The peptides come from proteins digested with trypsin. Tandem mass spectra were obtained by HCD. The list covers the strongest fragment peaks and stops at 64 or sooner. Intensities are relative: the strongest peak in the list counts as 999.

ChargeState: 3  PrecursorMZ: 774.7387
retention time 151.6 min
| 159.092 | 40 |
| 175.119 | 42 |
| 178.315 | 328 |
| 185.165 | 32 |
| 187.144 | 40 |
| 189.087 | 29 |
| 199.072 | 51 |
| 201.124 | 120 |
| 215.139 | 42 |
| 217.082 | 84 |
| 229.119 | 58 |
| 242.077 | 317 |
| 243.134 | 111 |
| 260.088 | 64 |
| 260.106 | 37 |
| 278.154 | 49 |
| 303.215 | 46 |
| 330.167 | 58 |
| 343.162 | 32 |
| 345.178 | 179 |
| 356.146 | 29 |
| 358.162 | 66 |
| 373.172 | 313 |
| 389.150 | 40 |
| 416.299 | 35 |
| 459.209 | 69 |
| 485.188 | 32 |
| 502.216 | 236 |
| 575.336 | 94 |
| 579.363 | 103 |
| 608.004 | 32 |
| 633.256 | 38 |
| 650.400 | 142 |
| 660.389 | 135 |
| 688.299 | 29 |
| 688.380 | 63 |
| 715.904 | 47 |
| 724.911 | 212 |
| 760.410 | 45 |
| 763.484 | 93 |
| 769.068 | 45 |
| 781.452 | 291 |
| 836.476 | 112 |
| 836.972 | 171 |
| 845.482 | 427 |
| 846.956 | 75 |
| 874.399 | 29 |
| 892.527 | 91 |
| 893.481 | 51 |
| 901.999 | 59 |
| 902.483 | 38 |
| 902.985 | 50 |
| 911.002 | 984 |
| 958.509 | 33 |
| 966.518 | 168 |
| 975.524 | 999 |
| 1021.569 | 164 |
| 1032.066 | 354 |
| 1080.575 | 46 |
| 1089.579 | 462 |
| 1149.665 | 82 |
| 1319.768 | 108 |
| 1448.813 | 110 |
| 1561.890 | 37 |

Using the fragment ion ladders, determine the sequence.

Precursor (3+) at m/z 774.7387: neutral mass 2321.194 Da.

Starting from water plus a proton (19.018), the y series reads from the C-terminus:
y2 303.215: +284.197 = tentatively K + R, order unknown
y3 416.299: +113.084 = L/I
y4 579.363: +163.064 = Y
y5 650.400: +71.037 = A
y6 763.484: +113.084 = L/I
y7 892.527: +129.043 = E
y8 1021.569: +129.042 = E
y9 1149.665: +128.096 = K
y11 1319.768: +170.103 = tentatively A + V, or G + L/I, order unknown
y12 1448.813: +129.045 = E
y13 1561.890: +113.077 = L/I
The whole peptide (MH+) lies 760.31 above the last y ion, matching a gap of unknown composition

We read the b series from the N-terminus, starting from a proton (1.007):
b2 260.088: +259.081 = tentatively C(+57.02) + V, or M + Q, order unknown
b3 373.172: +113.084 = L/I
b4 502.216: +129.044 = E
b5 633.256: +131.040 = M
b7 874.399: +241.143 = tentatively L/I + Q, order unknown

Joining the ladders at b 633.256 and y 1561.890: 128.06 = Q

From these steps alone: [gap 259.081]LEMQLE[gap 170.103]KEELAYL[gap 284.197]. L = Leu or Ile.

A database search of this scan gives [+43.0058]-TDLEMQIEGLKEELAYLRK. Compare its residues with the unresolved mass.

259.081: [+43.0058]-TD, 259.080 by calculation
170.103: GL, 170.106 by calculation
284.197: RK, 284.196 by calculation
Total: 2321.194 Da calculated, 2321.194 Da from the precursor.

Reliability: probable, 85%
Labelled peaks: 975.524 [y16 2+]; 911.002 [y15 2+]; 1089.579 [y18 2+]; 845.482 [y14 2+]; 1032.066 [y17 2+]; 242.077 [b2-H2O]; 373.172 [b3]; 781.452 [y13 2+]; 502.216 [b4]; 724.911 [y12 2+]; 345.178 [a3]; 836.972 [y14-NH3 2+]; 966.518 [y16-H2O 2+]; 1021.569 [y8]; 650.400 [y5]; 660.389 [y11 2+]; 201.124 [int(DL-CO)]; 836.476 [y14-H2O 2+]; 243.134 [int(LE)]; 1448.813 [y12]; 1319.768 [y11]; 579.363 [y4]; 575.336 [y9 2+]; 763.484 [y6]; 892.527 [y7]; 1149.665 [y9]; 358.162 [int(DLE)]; 260.088 [b2]; 688.380 [y17 3+]; 901.999 [y15-H2O 2+]; 229.119 [int(DL)]; 902.985 [y15-NH3 2+ M+1]; 715.904 [y12-H2O 2+]; 303.215 [y2]; 1080.575 [y18-H2O 2+]; 769.068 [precursor-NH3 3+]; 215.139 [int(LE-CO)]; 389.150 [int(EMQ)]; 633.256 [b5]; 902.483 [y15-NH3 2+]; 260.106 [int(MQ)]; 1561.890 [y13]; 416.299 [y3]; 874.399 [b7]